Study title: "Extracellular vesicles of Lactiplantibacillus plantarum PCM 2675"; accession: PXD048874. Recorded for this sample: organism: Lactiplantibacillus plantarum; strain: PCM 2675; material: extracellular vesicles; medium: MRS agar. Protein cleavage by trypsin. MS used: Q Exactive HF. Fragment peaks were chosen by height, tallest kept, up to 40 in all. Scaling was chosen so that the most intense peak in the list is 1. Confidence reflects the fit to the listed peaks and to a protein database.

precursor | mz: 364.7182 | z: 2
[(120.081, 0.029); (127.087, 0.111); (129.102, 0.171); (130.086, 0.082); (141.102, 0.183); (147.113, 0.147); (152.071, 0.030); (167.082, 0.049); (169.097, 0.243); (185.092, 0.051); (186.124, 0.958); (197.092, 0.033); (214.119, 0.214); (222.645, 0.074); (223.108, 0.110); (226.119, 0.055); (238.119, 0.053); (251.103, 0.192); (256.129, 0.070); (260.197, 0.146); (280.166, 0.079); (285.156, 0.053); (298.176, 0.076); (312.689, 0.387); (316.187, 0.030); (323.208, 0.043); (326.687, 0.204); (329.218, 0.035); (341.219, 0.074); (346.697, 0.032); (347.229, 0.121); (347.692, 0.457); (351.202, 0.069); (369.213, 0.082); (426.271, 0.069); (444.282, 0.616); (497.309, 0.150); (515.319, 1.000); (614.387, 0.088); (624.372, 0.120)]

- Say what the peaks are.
  * 147.113 = y1
* 260.197 = y2
* 347.229 = y3
* 444.282 = y4
* 222.645 = y4^2+
* 515.319 = y5
* 614.387 = y6
* 214.119 = b2
* 285.156 = b3
* 129.102 = y1-18
* 130.086 = y1-17
* 329.218 = y3-18
* 426.271 = y4-18
* 497.309 = y5-18
* 197.092 = b2-17
* 186.124 = a2
* 141.102 = int(AP-28)
* 167.082 = int(PS-18)
* 169.097 = int(AP)
* 185.092 = int(PS)
* 238.119 = int(APS-18)
* 256.129 = int(APS)
* 280.166 = int(PSL-18)
* 298.176 = int(PSL)
* 369.213 = int(APSL)

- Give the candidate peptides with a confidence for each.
  NVAPSLK (99%)

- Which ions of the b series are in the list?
  b2 and b3.

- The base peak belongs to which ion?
  m/z 515.319 is y5: the last 5 residues (APSLK), charge 1+.

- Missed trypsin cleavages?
  There are none.

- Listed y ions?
  y1, y2, y3, y4, y5 and y6.